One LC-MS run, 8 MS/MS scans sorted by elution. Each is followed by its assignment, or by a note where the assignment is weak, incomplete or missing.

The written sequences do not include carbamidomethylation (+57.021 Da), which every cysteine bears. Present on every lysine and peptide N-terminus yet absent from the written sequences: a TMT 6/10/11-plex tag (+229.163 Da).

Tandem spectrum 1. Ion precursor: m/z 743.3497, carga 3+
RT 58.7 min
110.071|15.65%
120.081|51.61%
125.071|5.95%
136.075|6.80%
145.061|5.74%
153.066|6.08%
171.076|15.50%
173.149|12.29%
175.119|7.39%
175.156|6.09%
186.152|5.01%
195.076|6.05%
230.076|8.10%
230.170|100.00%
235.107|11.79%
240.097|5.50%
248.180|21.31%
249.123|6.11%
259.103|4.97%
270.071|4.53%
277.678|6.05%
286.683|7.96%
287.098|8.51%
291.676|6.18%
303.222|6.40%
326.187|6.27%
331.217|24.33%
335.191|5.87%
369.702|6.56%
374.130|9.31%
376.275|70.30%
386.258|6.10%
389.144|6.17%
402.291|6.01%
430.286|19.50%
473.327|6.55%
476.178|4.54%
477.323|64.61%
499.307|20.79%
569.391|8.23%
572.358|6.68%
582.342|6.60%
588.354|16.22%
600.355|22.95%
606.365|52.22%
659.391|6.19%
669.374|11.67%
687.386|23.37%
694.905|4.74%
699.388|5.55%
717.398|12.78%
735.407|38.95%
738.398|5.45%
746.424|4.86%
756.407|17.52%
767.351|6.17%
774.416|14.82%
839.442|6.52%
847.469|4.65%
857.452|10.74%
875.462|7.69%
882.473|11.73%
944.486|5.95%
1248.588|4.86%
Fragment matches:
376.28  y1 +K
477.32  y2 +T
606.37  y3 +E
735.41  y4 +E
882.47  y5 +F
331.22  b1 +T
430.29  b2 +V
588.35  y3-H2O
717.40  y4-H2O
499.31  b3-H3PO4
600.36  b4-H3PO4
687.39  b5-H3PO4
767.35  b5-H2O
774.42  b6-H3PO4
875.46  b7-H3PO4
1248.59  b11-H3PO4
303.22  a1
402.29  a2
145.06  internal-SG
230.08  internal-ND
259.10  internal-SGN
287.10  internal-GND
374.13  internal-SGND
120.08  Imm-F
230.17  whole tag
Ranking:
- TVS(+79.97)TSSTSGNDFEETK: probable, 85%
- TVST(+79.97)SSTSGNDFEETK: unlikely, 10%
- TVSTS(+79.97)STSGNDFEETK: unlikely, 5%
The fragments leave the site open.
Modified residues: phosphorylation on S3
Calculated monoisotopic mass: 2227.0299 Da
Species: Homo sapiens

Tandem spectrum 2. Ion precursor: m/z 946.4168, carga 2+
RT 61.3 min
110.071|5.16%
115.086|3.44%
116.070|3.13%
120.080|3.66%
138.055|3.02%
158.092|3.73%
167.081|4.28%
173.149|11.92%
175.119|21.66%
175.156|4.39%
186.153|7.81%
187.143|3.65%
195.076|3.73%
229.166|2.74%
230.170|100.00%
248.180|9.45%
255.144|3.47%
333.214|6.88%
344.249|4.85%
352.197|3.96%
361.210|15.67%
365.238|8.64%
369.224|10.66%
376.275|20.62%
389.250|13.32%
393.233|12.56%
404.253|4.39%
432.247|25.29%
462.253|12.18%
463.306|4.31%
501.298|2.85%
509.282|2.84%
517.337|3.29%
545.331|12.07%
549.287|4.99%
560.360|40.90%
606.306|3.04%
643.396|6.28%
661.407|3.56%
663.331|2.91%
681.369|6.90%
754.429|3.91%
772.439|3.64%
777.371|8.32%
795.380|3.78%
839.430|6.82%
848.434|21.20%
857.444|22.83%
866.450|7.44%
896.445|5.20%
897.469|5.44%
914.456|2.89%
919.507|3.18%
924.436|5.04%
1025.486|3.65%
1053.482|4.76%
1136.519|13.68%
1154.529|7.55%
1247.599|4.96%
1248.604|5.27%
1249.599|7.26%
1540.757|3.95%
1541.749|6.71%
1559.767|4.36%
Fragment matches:
376.28  y1 +K
463.31  y2 +S
560.36  y3 +P
393.23  b1 +Y
643.40  y4-H3PO4
772.44  y5-H3PO4
919.51  y6-H3PO4
462.25  b2-H3PO4
549.29  b3-H3PO4
606.31  b4-H3PO4
663.33  b5-H3PO4
777.37  b6-H3PO4
924.44  b7-H3PO4
1053.48  b8-H3PO4
365.24  a1
120.08  Imm-F
230.17  whole tag
Ranking:
- YS(+79.97)SGGNFET(+79.97)PSK: likely, 80%
- YSS(+79.97)GGNFET(+79.97)PSK: unlikely, 15%
The fragments leave the site open.
Species: Homo sapiens

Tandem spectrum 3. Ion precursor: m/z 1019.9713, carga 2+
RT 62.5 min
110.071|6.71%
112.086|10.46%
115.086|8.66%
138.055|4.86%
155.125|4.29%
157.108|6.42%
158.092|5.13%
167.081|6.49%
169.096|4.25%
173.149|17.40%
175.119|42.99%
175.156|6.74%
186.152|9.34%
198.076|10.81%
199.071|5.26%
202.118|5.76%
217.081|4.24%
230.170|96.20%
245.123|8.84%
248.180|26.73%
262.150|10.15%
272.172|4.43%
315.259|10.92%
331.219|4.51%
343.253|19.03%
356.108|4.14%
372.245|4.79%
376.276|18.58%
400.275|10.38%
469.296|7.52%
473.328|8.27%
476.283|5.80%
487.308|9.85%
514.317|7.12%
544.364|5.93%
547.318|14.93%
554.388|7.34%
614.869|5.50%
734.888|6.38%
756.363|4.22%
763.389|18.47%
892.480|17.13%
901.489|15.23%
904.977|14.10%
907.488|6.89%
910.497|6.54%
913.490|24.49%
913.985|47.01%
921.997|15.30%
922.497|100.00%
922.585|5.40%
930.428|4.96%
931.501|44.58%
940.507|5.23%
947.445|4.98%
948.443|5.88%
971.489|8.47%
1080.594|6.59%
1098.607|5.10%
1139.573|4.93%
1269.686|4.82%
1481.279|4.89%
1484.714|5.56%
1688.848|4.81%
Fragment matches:
175.12  y1 +R
262.15  y2 +S
476.28  y4 +TI
547.32  y5 +A
763.39  y7 +SE
343.25  b1 +L
400.28  b2 +G
487.31  b3 +S
157.11  y1-H2O
158.09  y1-NH3
245.12  y2-NH3
947.45  y9-H3PO4
469.30  b3-H2O
315.26  a1
112.09  Imm-R-NH3
230.17  whole tag
948.44  y9-H3PO4 isotope
Ranking:
- LGSLS(+79.97)ARS(+79.97)DSEATISR: possible, 50%
- LGSLS(+79.97)ARSDS(+79.97)EATISR: unlikely, 25%
- LGS(+79.97)LSARS(+79.97)DSEATISR: unlikely, 15%
- LGS(+79.97)LSARSDS(+79.97)EATISR: unlikely, 5%
The fragments leave the site open.
Species: Homo sapiens

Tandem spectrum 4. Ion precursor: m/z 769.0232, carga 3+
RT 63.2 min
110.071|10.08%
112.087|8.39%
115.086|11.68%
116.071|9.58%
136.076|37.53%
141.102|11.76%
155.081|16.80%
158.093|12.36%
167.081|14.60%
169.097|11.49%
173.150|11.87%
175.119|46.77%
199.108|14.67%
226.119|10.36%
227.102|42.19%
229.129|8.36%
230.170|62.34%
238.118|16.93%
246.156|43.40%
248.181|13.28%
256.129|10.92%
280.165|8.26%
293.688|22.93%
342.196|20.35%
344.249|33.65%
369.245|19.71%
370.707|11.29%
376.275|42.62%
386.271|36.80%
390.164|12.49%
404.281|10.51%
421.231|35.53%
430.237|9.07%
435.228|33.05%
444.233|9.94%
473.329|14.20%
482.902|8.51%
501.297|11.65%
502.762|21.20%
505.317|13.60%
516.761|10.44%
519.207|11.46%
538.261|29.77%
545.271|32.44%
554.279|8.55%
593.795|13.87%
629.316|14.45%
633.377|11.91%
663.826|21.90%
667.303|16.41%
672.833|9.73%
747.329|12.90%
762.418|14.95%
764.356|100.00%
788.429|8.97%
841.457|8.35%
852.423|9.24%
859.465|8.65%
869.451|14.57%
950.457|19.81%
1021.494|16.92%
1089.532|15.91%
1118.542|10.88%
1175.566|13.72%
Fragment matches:
175.12  y1 +R
246.16  y2 +A
538.26  y4 +YE
667.30  y5 +E
764.36  y6 +P
950.46  y8 +SV
1021.49  y9 +A
1118.54  y10 +P
1175.57  y11 +G
386.27  b1 +R
158.09  y1-NH3
229.13  y2-NH3
747.33  y6-NH3
342.20  b4-H3PO4++
370.71  b5-H3PO4++
869.45  b6-H3PO4
435.23  b6-H3PO4++
516.76  b7-H3PO4++
1089.53  b8-H3PO4
545.27  b8-H3PO4++
593.80  b9-H3PO4++
629.32  b10-H3PO4++
672.83  b11-H3PO4++
141.10  internal-PA-CO
155.08  internal-GP
169.10  internal-PA
199.11  internal-PE-CO
226.12  internal-GPA
227.10  internal-PE
238.12  internal-PAS-H2O
256.13  internal-PAS
390.16  internal-PEY
519.21  internal-PEYE
112.09  Imm-R-NH3
136.08  Imm-Y
230.17  whole tag
Ranking:
- RPMS(+79.97)GEYGPASVPEYEAR: confident, 99%
Modified residues: phosphorylation on S4
Calculated monoisotopic mass: 2304.0449 Da
Species: Homo sapiens

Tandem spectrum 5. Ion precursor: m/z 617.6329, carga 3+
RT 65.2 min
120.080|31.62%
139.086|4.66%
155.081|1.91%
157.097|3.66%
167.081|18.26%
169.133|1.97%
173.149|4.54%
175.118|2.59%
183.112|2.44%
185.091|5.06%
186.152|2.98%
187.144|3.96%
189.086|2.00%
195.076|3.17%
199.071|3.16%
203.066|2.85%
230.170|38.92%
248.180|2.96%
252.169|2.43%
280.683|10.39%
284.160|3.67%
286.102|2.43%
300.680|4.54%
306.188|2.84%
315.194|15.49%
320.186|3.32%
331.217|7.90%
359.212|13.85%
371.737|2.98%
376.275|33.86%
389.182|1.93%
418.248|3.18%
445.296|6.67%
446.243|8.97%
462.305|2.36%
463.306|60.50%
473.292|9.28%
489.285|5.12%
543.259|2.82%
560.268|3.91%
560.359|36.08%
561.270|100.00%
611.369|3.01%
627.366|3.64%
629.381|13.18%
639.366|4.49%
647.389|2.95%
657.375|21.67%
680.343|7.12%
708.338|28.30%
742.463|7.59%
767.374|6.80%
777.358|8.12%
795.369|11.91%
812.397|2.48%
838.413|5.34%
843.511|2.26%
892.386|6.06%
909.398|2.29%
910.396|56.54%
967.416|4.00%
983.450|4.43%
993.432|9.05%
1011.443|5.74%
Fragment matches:
376.28  y1 +K
463.31  y2 +S
560.36  y3 +P
280.68  y3++
359.21  b1 +E
446.24  b2 +S
561.27  b3 +D
708.34  b4 +F
795.37  b5 +S
910.40  b6 +D
1011.44  b7 +T
445.30  y2-H2O
629.38  y4-H3PO4
315.19  y4-H3PO4++
742.46  y5-H3PO4
371.74  y5-H3PO4++
843.51  y6-H3PO4
543.26  b3-H2O
777.36  b5-H2O
892.39  b6-H2O
993.43  b7-H2O
331.22  a1
418.25  a2
680.34  a4
767.37  a5
983.45  a7
157.10  internal-PS-CO
167.08  internal-PS-H2O
185.09  internal-PS
203.07  internal-SD
120.08  Imm-F
230.17  whole tag
Ranking:
- ESDFSDTLS(+79.97)PSK: confident, 99%
Modified residues: phosphorylation on S9
Calculated monoisotopic mass: 1849.8752 Da
Species: Homo sapiens

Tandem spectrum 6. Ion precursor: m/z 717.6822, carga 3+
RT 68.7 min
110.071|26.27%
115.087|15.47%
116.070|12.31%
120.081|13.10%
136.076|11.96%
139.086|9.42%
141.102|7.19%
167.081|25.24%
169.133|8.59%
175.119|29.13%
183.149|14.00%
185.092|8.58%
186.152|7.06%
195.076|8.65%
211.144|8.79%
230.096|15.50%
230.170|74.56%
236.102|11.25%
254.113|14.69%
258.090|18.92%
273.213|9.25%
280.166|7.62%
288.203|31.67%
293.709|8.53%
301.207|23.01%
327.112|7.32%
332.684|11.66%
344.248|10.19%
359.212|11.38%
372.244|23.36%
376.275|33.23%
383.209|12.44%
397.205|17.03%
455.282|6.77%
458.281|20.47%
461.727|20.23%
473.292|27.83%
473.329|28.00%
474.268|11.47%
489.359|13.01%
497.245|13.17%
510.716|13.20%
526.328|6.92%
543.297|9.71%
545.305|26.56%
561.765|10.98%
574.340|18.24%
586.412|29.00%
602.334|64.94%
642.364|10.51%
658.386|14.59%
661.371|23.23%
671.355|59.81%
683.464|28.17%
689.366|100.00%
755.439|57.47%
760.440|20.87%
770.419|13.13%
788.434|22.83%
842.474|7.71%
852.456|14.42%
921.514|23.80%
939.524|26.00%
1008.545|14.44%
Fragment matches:
175.12  y1 +R
288.20  y2 +I
474.27  y4 +GE
545.31  y5 +A
658.39  y6 +L
755.44  y7 +P
842.47  y8 +S
939.52  y9 +P
301.21  b1 +A
372.24  b2 +A
473.29  b3 +T
602.33  b4 +E
689.37  b5 +S
788.43  b6 +V
921.51  y9-H2O
1008.55  y10-H3PO4
455.28  b3-H2O
671.36  b5-H2O
770.42  b6-H2O
273.21  a1
344.25  a2
574.34  a4
661.37  a5
760.44  a6
167.08  internal-PS-H2O
183.15  internal-PL-CO
185.09  internal-PS
211.14  internal-PL
230.10  internal-PC-CO
258.09  internal-PC
230.17  whole tag
Ranking:
- AATESVPCS(+79.97)PSPLAGEIR: confident, 98%
Modified residues: phosphorylation on S9
Calculated monoisotopic mass: 2150.0282 Da
Species: Homo sapiens

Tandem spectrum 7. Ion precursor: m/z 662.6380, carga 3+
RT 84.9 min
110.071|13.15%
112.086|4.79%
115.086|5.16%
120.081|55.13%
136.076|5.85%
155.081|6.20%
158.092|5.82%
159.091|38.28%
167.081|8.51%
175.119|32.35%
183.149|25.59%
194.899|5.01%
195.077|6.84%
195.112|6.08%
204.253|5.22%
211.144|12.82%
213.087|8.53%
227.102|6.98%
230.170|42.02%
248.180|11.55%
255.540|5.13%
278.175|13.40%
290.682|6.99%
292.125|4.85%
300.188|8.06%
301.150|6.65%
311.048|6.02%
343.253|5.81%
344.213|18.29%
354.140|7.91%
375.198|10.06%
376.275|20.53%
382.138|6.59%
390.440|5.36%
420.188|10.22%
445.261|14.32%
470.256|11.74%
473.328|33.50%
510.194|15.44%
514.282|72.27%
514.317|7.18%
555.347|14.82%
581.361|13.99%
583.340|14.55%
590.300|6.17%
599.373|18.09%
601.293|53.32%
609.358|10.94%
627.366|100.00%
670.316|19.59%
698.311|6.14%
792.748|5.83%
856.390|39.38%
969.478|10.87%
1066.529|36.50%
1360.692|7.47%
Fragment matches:
175.12  y1 +R
375.20  y3 +AE
601.29  y5 +PE
301.15  y5++
344.21  b1 +N
445.26  b2 +T
158.09  y1-NH3
670.32  y6-H3PO4
856.39  y7-H3PO4
969.48  y8-H3PO4
1066.53  y9-H3PO4
514.28  b3-H3PO4
627.37  b4-H3PO4
183.15  internal-LP-CO
195.11  internal-PP
211.14  internal-LP
227.10  internal-PE
382.14  internal-TS(+79.97)L
112.09  Imm-R-NH3
159.09  Imm-W
230.17  whole tag
Ranking:
- NTS(+79.97)LPPLWS(+79.97)PEAER: confident, 98%
Modified residues: phosphorylation on S3 and phosphorylation on S9
Calculated monoisotopic mass: 1984.8900 Da
Species: Homo sapiens

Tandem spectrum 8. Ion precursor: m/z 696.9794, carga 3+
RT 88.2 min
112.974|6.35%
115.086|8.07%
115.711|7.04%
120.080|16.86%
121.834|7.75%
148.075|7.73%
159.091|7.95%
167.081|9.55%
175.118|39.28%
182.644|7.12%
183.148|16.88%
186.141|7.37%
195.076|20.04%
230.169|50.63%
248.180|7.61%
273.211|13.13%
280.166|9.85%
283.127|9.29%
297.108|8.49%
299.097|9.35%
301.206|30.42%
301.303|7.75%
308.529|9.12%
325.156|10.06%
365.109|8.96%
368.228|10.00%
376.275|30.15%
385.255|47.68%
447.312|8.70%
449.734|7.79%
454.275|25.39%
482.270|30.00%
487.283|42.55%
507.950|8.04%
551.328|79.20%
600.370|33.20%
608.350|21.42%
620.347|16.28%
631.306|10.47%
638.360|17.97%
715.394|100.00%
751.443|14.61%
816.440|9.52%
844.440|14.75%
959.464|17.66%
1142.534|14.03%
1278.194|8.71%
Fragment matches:
175.12  y1 +R
385.26  y3 +PL
325.16  y5++ +PS(+79.97)
301.21  b1 +A
487.28  b2 +W
600.37  b3 +L
715.39  b4 +D
844.44  b5 +E
959.46  b6 +D
368.23  y3-NH3
454.28  y4-H3PO4
551.33  y5-H3PO4
638.36  y6-H3PO4
751.44  y7-H3PO4
1142.53  b8-H3PO4
273.21  a1
816.44  a5
159.09  Imm-W
230.17  whole tag
Ranking:
- AWLDEDS(+79.97)NLSPS(+79.97)PLR: confident, 99%
Modified residues: phosphorylation on S7 and phosphorylation on S12
Calculated monoisotopic mass: 2087.9169 Da
Species: Homo sapiens

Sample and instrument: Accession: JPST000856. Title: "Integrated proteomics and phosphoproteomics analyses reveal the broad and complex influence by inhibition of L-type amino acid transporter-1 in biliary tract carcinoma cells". The sample under study is from Homo sapiens. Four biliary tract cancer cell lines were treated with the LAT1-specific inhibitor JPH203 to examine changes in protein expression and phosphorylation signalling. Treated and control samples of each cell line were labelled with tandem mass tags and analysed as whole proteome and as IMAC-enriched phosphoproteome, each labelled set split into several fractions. Experimental condition: strain: HuCCT1; material: biliary tract cancer cells; extract: IMAC phosphopeptide enrichment. Protease: trypsin. MS used: Q Exactive.